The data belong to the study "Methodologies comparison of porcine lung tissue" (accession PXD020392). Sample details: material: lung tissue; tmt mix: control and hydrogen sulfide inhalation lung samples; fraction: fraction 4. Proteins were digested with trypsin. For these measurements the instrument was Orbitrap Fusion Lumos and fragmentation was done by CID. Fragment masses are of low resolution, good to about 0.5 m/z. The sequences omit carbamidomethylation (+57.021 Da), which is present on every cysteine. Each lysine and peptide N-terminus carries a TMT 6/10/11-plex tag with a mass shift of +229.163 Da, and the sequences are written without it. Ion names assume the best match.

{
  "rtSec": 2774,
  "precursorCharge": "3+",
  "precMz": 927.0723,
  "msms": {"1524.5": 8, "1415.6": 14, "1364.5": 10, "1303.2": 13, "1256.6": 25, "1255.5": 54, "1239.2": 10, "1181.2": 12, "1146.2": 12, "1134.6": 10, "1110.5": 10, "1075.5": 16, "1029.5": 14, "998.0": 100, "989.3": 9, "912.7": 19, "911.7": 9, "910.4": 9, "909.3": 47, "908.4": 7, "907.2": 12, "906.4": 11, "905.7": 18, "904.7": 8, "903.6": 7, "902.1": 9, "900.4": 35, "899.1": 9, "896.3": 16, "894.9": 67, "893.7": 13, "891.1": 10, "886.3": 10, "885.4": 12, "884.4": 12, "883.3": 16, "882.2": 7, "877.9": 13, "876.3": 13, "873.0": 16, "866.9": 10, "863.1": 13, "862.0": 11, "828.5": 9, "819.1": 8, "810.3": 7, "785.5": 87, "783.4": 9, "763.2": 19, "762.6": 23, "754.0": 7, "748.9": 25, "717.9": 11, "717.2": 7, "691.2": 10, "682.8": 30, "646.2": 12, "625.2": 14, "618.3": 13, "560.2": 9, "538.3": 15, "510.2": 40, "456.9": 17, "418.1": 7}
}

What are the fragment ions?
{"456.9": "b6++", "538.3": "b7++", "560.2": "y4", "618.3": "b8++ or a4", "646.2": "b4", "682.8": "b9++", "754.0": "b10-H2O++", "783.4": "b5", "785.5": "y6", "866.9": "b12-H2O++", "876.3": "b12++", "900.4": "y7", "998.0": "b14++", "1029.5": "y8", "1075.5": "b7", "1110.5": "b16++", "1146.2": "b17++", "1239.2": "b18++", "1255.5": "y10", "1256.6": "y10 13C", "1303.2": "b19++", "1364.5": "b9", "1415.6": "y11", "1524.5": "b10"}

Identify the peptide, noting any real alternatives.
GPVYHEYCECPEEDPQAWQR
Assignment confidence: very high
Could also be: nothing close

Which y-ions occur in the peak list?
y4, y6, y7, y8, y10 and y11.

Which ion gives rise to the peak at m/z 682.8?
m/z 682.8 is assigned as b9++, that is, the first 9 residues (GPVYHEYCE), charge 2+.